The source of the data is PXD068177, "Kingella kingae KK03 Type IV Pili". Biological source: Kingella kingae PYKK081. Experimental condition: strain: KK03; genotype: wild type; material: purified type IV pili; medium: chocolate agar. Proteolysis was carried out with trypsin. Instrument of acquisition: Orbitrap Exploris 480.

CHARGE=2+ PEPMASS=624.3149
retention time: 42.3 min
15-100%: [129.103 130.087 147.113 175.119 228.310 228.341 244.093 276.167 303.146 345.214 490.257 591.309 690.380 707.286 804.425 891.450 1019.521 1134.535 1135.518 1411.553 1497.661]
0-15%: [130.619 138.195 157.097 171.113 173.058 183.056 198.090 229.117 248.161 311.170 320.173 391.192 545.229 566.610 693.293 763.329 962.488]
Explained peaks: y1 = 175.119, b2 = 229.117, internal DGA = 244.093, y2 = 276.167, y3 = 391.192, y4 = 490.257, y5 = 591.309, y6 = 690.380, y7 = 804.425, y8 = 891.450, y9 = 962.488, y10 = 1019.521, y11 = 1134.535
Best candidate: LDGASNVTVDTR (very high, 99%)
PTMs: none
Elemental formula: C50H86N16O21
Precursor mass error: -0.1 ppm
Backbone bonds with an ion: 11 of 11
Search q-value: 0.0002
Measured neutral mass: 1246.615 Da
Residues whose order the peaks leave open: none